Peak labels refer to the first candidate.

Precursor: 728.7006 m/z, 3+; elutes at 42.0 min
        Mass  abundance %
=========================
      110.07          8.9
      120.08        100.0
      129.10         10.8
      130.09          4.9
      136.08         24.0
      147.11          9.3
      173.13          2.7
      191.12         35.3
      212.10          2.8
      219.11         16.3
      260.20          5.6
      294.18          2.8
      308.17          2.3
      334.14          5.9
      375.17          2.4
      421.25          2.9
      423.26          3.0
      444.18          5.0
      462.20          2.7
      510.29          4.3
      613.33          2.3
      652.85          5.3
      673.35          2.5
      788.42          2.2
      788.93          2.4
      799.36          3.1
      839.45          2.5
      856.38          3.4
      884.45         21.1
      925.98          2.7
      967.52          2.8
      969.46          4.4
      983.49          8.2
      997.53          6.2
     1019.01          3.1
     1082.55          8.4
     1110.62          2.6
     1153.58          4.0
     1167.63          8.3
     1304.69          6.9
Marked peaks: y1+ at 147.11, y2+ at 260.20, y3+ at 423.26, y4+ at 510.29, y5+ at 673.35, y7+ at 884.45, y8+ at 997.53, y9+ at 1110.62, y10+ at 1167.63, y11+ at 1304.69, y11++ at 652.85, y14++ at 788.42, y17++ at 925.98, y18++ at 983.49, y19++ at 1019.01, b2+ at 219.11, b3+ at 334.14, y1-H2O+ at 129.10, y1-NH3+ at 130.09, a2+ at 191.12, internal-PN at 212.10, internal-GLH at 308.17, internal-PNY at 375.17, internal-LHGI at 421.25, internal-PNYS at 462.20, immonium H at 110.07, immonium F at 120.08, immonium Y at 136.08
Best candidate: FADSSTTGLHGIIPNYSYLK [very strong]
Molecular formula: C100H150N24O31; Error: -4.5 ppm; Explained intensity: 88%; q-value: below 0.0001; Precursor neutral mass: 2183.080 Da; Order taken from the database: S4-T6, T7-L9, P14-N15

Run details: enzyme=trypsin. Spectra were acquired by HCD fragmentation; the instrument was Orbitrap Exploris 480.